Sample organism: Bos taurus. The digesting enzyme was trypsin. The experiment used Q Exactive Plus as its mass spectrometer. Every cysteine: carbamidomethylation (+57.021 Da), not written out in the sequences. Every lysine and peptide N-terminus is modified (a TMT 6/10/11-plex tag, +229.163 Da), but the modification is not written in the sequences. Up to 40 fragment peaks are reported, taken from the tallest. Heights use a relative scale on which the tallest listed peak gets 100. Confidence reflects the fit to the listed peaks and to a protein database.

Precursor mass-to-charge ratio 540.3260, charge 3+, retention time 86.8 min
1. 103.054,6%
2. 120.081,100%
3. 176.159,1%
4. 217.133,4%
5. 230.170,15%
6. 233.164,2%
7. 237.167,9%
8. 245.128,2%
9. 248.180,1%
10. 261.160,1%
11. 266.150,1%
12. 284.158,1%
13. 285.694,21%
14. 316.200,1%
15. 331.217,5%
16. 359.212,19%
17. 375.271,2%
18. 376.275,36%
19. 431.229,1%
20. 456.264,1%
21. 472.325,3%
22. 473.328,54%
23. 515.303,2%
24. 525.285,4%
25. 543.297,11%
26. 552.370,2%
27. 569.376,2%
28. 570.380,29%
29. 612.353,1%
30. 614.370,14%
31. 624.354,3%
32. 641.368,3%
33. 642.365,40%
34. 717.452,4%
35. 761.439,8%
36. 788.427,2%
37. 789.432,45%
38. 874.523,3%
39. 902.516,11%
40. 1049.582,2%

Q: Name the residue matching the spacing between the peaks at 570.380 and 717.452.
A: The gap amounts to 147.072; the matching residue is phenylalanine (F) at residue mass 147.068.

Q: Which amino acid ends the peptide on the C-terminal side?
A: It is lysine (K).

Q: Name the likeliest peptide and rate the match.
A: EPSVFIFPPK
Assignment confidence: 99%

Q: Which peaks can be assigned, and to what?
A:
ion	m/z
imm F	120.08
int. FP-CO	217.13
intact tag	230.17
int. FI-CO	233.16
y(2)++	237.17
int. FP	245.13
int. FI	261.16
int. PSV-H2O	266.15
int. PSV	284.16
y(3)++	285.69
a(1)+	331.22
b(1)+	359.21
y(1)+	376.28
int. PSVF	431.23
b(2)+	456.26
y(2)+	473.33
a(3)+	515.30
b(3)-H2O+	525.29
b(3)+	543.30
y(3)-H2O+	552.37
y(3)+	570.38
a(4)+	614.37
b(4)-H2O+	624.35
b(4)+	642.37
y(4)+	717.45
a(5)+	761.44
b(5)+	789.43
a(6)+	874.52
b(6)+	902.52
b(7)+	1049.58